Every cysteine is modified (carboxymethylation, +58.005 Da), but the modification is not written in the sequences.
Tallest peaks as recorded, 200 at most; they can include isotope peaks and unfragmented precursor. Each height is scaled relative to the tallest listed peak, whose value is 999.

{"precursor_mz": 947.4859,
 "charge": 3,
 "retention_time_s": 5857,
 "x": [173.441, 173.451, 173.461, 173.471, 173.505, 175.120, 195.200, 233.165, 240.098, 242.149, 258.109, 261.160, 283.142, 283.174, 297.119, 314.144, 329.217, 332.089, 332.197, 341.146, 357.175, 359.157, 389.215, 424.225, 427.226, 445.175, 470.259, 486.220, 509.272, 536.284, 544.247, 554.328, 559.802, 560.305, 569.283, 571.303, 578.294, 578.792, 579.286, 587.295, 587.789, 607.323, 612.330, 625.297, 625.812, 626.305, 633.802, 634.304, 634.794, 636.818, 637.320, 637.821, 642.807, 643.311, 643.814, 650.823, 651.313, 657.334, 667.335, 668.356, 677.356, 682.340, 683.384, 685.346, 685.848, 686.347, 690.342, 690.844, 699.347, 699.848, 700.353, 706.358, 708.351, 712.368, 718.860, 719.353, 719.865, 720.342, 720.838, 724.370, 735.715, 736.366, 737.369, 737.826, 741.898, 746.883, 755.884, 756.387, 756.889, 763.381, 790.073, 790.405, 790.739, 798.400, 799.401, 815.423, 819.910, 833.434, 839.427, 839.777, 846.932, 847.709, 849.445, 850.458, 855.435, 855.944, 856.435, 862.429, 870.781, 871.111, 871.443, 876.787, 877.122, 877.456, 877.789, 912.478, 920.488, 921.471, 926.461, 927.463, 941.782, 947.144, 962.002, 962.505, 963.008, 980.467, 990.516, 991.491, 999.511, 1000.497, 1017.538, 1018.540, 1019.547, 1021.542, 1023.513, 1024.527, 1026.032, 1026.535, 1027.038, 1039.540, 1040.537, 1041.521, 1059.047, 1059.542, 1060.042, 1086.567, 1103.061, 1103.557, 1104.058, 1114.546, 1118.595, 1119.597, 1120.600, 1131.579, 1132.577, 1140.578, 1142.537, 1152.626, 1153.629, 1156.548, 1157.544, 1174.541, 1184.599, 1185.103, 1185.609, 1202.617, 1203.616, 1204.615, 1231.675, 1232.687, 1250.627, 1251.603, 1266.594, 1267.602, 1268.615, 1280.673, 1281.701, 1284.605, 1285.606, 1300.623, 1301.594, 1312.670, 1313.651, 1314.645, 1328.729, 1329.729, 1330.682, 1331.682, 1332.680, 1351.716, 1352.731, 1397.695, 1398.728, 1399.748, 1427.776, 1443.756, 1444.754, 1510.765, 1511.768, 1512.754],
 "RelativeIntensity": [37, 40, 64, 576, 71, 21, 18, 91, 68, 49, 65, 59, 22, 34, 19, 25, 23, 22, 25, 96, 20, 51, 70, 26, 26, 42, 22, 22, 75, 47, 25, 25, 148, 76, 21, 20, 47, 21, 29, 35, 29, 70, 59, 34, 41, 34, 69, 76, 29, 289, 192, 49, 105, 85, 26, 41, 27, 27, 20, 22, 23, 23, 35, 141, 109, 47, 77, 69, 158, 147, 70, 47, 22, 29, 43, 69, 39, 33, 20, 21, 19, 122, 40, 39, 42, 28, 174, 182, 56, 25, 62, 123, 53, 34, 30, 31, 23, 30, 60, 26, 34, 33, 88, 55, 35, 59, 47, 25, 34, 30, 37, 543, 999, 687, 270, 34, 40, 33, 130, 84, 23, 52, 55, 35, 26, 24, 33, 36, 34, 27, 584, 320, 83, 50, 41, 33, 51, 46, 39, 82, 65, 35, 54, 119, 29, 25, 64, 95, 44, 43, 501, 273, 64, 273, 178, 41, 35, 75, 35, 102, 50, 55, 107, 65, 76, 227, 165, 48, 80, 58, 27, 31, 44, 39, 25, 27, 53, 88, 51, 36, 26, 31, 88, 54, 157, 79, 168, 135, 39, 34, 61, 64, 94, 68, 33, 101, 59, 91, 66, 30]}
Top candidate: EQTPGKGTLEDQIIQANPALEAFGNAK
Confidence: near certain
Elemental formula: C123H198N34O43 | Mass error: +0.2 ppm | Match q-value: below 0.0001
Peak annotations: 332.197 = y3, 389.215 = y4, 536.284 = y5, 607.323 = y6, 736.366 = y7, 849.445 = y8, 920.488 = y9, 1017.538 = y10, 509.272 = y10++, 1131.579 = y11, 1202.617 = y12, 1330.682 = y13, 1443.756 = y14, 1021.542 = y19++, 258.109 = b2, 359.157 = b3, 912.478 = b9, 1041.521 = b10, 1156.548 = b11, 1284.605 = b12, 642.807 = b12++, 1397.695 = b13, 699.347 = b13++, 1510.765 = b14, 755.884 = b14++, 819.910 = b15++, 855.435 = b16++, 999.511 = y10-H2O, 1000.497 = y10-NH3, 1114.546 = y11-NH3, 1184.599 = y12-H2O, 1312.670 = y13-H2O, 1313.651 = y13-NH3, 657.334 = y13-NH3++, 240.098 = b2-H2O, 341.146 = b3-H2O, 1023.513 = b10-H2O, 1266.594 = b12-H2O, 633.802 = b12-H2O++, 634.304 = b12-NH3++, 690.342 = b13-H2O++, 746.883 = b14-H2O++, 846.932 = b16-NH3++, 283.142 = internal-ANP, 283.174 = internal-PGK, 314.144 = internal-QAN, 357.175 = internal-DQI, 470.259 = internal-DQII, 486.220 = internal-LEDQ, 554.328 = internal-PGKGTL, 643.311 = b12++ isotope, 643.814 = b12++ 2nd isotope, 690.844 = b13-H2O++ isotope, 699.848 = b13++ isotope, 700.353 = b13++ 2nd isotope, 737.369 = y7 isotope, 756.387 = b14++ isotope, 756.889 = b14++ 2nd isotope, 855.944 = b16++ isotope, 1018.540 = y10 isotope, 1019.547 = y10 2nd isotope, 1132.577 = y11 isotope, 1157.544 = b11 isotope, 1185.609 = y12-H2O isotope, 1203.616 = y12 isotope, 1204.615 = y12 2nd isotope, 1267.602 = b12-H2O isotope, 1268.615 = b12-H2O 2nd isotope, 1285.606 = b12 isotope, 1314.645 = y13-NH3 isotope, 1331.682 = y13 isotope, 1332.680 = y13 2nd isotope, 1444.754 = y14 isotope, 1511.768 = b14 isotope

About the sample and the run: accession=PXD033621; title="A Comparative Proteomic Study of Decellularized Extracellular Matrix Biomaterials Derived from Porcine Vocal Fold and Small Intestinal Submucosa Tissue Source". Derived from Sus scrofa. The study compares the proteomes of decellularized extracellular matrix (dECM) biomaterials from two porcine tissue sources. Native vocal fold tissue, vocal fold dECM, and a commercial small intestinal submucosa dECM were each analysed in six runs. The sample: material: vocal fold; treatment: decellularized. Proteins were proteolysed with trypsin. The measurements were made on Orbitrap Fusion.